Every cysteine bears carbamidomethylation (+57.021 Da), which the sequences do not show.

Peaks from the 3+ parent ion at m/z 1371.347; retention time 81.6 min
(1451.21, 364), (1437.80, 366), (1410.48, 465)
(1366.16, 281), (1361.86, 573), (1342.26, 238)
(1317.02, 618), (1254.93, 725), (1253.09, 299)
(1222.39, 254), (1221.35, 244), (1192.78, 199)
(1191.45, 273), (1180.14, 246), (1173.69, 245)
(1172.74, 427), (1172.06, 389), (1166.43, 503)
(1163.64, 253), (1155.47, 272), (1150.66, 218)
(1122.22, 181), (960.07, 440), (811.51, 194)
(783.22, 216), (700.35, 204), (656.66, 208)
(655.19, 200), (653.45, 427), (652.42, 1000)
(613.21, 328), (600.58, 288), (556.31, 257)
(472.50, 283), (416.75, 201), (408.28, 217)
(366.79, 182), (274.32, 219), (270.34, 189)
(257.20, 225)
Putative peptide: SQQQKPEEEAVSSSQSPTATEIPGPLGSGLMPPLPFFN(+0.98)K [weak, 45%] or SQQQKPEEEAVSSSQSPTATEIPGPLGSGLMPPLPFFNK picked at isotope +1 [very weak, 10%]
Assigned peaks (first sequence): 472.50 (b4) | 556.31 (y4) | 600.58 (b5) | 1155.47 (b10) | 1172.06 (b22 2+) | 1254.93 (b11)

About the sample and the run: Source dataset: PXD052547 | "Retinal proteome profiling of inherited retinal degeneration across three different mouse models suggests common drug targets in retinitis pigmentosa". Sample: Mus musculus. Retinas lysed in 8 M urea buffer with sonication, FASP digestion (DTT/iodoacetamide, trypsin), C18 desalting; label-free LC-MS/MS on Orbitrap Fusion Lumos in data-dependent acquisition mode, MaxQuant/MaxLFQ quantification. Sample conditions: material: retina; genotype: RhoP23H/WT heterozygous; health: retinitis pigmentosa model (autosomal dominant). The digestion used trypsin. Data were collected with HCD fragmentation on Orbitrap Fusion Lumos. Fragments were measured at unit resolution, so match them within 0.5 m/z.